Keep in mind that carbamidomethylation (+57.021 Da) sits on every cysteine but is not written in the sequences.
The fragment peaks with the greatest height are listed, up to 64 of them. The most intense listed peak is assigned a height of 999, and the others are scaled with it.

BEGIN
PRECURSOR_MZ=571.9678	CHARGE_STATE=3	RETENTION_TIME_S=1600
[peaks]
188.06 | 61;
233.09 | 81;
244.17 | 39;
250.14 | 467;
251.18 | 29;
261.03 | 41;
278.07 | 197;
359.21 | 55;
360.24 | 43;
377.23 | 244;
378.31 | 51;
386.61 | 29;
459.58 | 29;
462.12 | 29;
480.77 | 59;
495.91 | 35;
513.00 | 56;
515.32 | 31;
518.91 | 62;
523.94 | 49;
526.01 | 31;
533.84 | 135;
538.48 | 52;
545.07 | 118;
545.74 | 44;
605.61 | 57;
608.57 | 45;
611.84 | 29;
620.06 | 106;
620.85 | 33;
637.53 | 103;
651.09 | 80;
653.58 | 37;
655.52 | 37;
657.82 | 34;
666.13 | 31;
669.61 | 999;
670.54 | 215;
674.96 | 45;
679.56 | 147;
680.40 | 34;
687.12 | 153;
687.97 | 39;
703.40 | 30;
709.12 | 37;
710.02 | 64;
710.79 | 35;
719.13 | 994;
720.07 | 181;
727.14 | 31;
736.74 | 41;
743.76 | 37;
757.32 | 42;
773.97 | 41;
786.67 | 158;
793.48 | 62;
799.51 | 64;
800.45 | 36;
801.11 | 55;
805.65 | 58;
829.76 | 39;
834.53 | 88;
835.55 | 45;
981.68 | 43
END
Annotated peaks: 608.57 -> y5+, 834.53 -> y7+, 981.68 -> y8+, 620.06 -> y10++, 669.61 -> y11++, 719.13 -> y12++, 278.07 -> b2+, 377.23 -> b3+, 359.21 -> b3-H2O+, 545.07 -> b9-H2O++, 250.14 -> a2+, 378.31 -> b3+ isotope, 835.55 -> y7+ isotope
Best match: NYVVEKM(ox)PEKLGYK, near certain, 99%
Modifications: oxidation on M7 | Molecular formula: C78H124N18O23S | Error: +0.5 ppm | Matched intensity: 53% | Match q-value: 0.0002 | Protein match: Amine oxidase (IL4I1, A0A8D0TQD1) | Organism: Sus scrofa | Precursor neutral mass: 1712.882 Da | Residues whose order the peaks leave open: N1-Y2, E5-K6, P8-E9, K10-K14

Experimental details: Source species: Sus scrofa domesticus. Experimental condition: strain: Pietrain; material: epididymal spermatozoa; health: mature fertile; fraction: gel band 15; extract: SDS extraction, SDS-PAGE in-gel tryptic digest. The proteins had been digested by trypsin. Instrument: LTQ Orbitrap Velos; fragmentation: CID. Fragments were measured at unit resolution, so match them within 0.5 m/z.